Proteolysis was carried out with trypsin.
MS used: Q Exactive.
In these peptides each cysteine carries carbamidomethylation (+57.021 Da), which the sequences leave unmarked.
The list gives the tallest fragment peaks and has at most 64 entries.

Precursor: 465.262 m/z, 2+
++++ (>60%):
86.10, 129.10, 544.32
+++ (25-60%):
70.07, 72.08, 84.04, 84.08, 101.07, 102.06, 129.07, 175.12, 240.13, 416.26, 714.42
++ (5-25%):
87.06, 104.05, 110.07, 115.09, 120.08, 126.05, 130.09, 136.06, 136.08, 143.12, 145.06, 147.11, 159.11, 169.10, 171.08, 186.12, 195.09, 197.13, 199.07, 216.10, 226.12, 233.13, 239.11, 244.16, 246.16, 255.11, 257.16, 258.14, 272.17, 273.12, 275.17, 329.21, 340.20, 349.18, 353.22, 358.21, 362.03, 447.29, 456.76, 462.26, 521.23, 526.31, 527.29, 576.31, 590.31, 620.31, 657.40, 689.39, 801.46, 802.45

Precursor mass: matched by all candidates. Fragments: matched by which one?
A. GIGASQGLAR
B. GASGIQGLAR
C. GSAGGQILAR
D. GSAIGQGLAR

Chosen: B (GASGIQGLAR). How many b and y ions does each candidate match? 4 for A, 11 for B, 8 for C and 7 for D.

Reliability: near certain, 99%
Peak identities: 86.10 (immonium L/I), 544.32 (y5), 416.26 (y4), 101.07 (a2), 175.12 (y1), 129.07 (b2), 240.13 (int(SGI-H2O)), 84.04 (immonium Q-NH3), 714.42 (y7), 258.14 (int(SGI)), 255.11 (b4-H2O), 527.29 (y5-NH3), 801.46 (y8), 657.40 (y6), 246.16 (y2), 273.12 (b4), 216.10 (b3), 329.21 (y6++)